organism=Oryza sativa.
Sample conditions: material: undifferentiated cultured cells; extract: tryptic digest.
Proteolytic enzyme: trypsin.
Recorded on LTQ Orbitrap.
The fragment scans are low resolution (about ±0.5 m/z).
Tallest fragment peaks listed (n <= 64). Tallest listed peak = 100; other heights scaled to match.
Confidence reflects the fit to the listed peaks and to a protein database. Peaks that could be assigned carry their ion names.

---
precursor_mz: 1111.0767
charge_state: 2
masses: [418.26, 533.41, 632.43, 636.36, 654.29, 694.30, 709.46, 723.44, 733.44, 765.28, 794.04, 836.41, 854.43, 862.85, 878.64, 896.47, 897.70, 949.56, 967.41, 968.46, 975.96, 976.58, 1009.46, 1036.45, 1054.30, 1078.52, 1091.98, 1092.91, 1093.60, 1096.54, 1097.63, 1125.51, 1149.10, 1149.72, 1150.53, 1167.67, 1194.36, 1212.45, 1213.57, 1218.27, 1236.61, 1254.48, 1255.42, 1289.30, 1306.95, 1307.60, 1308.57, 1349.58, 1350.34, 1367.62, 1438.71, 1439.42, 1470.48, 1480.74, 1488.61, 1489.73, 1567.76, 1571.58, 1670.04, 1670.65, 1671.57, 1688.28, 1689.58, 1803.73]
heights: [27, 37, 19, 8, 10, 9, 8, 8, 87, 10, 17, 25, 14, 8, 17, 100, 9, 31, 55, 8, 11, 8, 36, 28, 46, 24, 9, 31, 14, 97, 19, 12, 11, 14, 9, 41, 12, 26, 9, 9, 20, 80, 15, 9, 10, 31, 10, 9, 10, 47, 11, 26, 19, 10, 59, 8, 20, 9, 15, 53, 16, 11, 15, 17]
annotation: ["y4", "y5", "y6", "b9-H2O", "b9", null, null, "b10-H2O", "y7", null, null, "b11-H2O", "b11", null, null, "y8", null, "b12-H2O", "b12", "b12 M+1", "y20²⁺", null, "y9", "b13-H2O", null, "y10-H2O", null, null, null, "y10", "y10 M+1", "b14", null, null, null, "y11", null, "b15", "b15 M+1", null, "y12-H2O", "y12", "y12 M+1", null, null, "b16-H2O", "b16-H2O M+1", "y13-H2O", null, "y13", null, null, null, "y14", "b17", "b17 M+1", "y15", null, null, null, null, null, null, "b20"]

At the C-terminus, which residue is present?
R (arginine).

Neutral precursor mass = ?
Subtract 1.00728 from the m/z and multiply the result by 2: 2220.139 Da.

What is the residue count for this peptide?
A total of 24 residues.

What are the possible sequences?
AAAGLGAAASLLSASLYTVDGGER [confident]

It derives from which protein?
Prohibitin (Os04g0462900, Q0JCL7), residues 17 to 40; number of other genes with the same peptide: 2.

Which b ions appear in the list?
b9, b11, b12, b14, b15, b17 and b20.

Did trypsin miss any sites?
There are none.

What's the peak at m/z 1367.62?
The signal at m/z 1367.62 is annotated y13: the last 13 residues (LSASLYTVDGGER), charge 1+.